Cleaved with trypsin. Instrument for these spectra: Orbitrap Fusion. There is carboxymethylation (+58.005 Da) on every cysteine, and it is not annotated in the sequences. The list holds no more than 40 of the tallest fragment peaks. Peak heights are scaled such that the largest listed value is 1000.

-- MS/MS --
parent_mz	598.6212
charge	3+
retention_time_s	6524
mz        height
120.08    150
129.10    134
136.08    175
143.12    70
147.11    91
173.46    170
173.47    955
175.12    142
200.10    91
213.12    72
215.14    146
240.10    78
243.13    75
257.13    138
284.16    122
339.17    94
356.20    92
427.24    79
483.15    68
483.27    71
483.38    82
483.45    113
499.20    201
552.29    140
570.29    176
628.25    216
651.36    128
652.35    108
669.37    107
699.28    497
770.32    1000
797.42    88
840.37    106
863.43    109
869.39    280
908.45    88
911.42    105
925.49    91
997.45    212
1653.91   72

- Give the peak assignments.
  y1	175.12
y3	499.20
y4	628.25
y5	699.28
y6	770.32
y7	869.39
y8	997.45
b2	243.13
b5	570.29
b6	669.37
b7	797.42
b8	925.49
b5-H2O	552.29
b6-H2O	651.36
b6-NH3	652.35
b8-NH3	908.45
a2	215.14
AQ internal	200.10
QQ internal	257.13
QQV internal	356.20
AQQV internal	427.24
Y immonium	136.08

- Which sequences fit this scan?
  ELAQQVQQVAAEYCR - almost certain